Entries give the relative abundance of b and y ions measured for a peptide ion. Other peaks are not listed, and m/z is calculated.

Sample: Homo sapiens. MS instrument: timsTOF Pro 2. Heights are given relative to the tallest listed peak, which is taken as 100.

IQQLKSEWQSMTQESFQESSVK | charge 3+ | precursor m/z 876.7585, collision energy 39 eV
370.208	56 b3,
420.245	63 y4,
483.293	52 b4,
507.274	65 b8^2,
549.288	36 y5,
571.304	63 b9^2,
611.388	38 b5,
614.820	92 b10^2,
635.302	59 y11^2,
677.346	79 y6,
700.822	100 y12^2,
730.864	55 b12^2,
794.893	9 b13^2,
824.415	43 y7,
827.462	20 b7,
859.414	86 b14^2,
911.447	15 y8,
1013.541	24 b8,
1040.490	42 y9,
1040.494	31 b17^2,
1130.034	54 y19^2,
1141.600	35 b9,
1168.548	35 y10,
1194.063	32 y20^2,
1228.632	47 b10,
1258.092	9 y21^2,
1269.596	22 y11,
1400.636	39 y12,
1460.720	16 b12

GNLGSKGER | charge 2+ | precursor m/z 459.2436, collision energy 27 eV
285.156	84 b3,
342.177	70 b4,
361.183	49 y3,
489.278	90 y4,
576.310	29 y5,
633.331	100 y6,
746.416	51 y7

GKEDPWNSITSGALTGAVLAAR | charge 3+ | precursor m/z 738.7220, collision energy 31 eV
315.166	34 b3,
317.193	51 y3,
430.277	23 y4,
529.346	42 y5,
564.770	64 b10^2,
594.341	30 y13^2,
600.383	56 y6,
608.286	54 b11^2,
636.796	58 b12^2,
657.404	100 y7,
672.315	83 b13^2,
728.857	53 b14^2,
758.452	68 y8,
779.381	36 b15^2,
827.368	42 b7,
843.410	24 b17^2,
871.536	44 y9,
892.986	32 y18^2,
914.400	25 b8,
950.500	29 y19^2,
999.595	27 y11,
1027.484	44 b9,
1086.627	19 y12,
1128.532	35 b10,
1187.674	12 y13,
1215.564	31 b11,
1272.585	22 b12,
1456.707	16 b14

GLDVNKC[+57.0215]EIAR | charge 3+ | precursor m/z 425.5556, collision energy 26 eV
246.156	6 y2,
286.140	4 b3,
359.240	11 y3,
388.708	7 y6^2,
394.192	6 b7^2,
445.729	9 y7^2,
488.283	24 y4,
495.263	7 y8^2,
515.255	6 b9^2,
552.777	10 y9^2,
648.313	100 y5,
776.408	9 y6,
787.377	4 b7,
890.451	27 y7,
916.419	3 b8,
989.520	2 y8

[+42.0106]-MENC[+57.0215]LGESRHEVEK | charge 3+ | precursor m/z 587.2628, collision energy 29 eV
276.155	37 y2,
303.101	19 b2,
375.224	30 y3,
417.144	27 b3,
442.733	27 y7^2,
504.266	26 y4,
507.254	20 y8^2,
535.765	38 y9^2,
577.174	17 b4,
592.307	72 y10^2,
641.325	43 y5,
672.322	54 y11^2,
729.344	100 y12^2,
793.865	75 y13^2,
884.458	41 y7,
1070.522	22 y9,
1183.607	11 y10,
1343.637	20 y11

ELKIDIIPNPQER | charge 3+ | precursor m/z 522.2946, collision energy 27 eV
304.162	23 y2,
370.688	31 y6^2,
484.313	14 b4,
529.273	52 y4,
541.285	13 y9^2,
599.340	21 b5,
643.316	38 y5,
712.424	46 b6,
740.369	100 y6,
825.508	11 b7

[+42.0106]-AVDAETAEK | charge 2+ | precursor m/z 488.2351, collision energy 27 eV
213.123	15 b2,
276.155	16 y2,
328.150	20 b3,
347.193	14 y3,
448.240	46 y4,
577.283	9 y5,
648.320	42 y6,
763.347	100 y7,
862.415	11 y8

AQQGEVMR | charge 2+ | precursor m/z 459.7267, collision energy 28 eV
306.159	7 y2,
405.228	11 y3,
514.226	12 b5,
534.270	9 y4,
591.292	100 y5,
613.294	8 b6,
719.350	67 y6,
847.409	7 y7

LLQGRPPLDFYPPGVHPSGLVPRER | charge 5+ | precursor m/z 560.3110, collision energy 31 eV
457.264	36 y8^2,
460.263	11 y3,
505.791	100 y9^2,
557.315	28 y4,
568.357	26 b5,
574.320	49 y10^2,
652.365	18 y12^2,
665.409	14 b6,
700.891	60 y13^2,
749.418	52 y14^2,
769.468	7 y6,
826.489	13 y7,
894.483	9 b16^2,
904.484	31 y16^2,
913.521	16 y8,
961.997	21 y17^2,
990.573	11 b9,
1010.574	13 y9,
1018.539	15 y18^2,
1137.641	13 b10,
1147.633	11 y10,
1300.705	13 b11,
1400.776	11 y13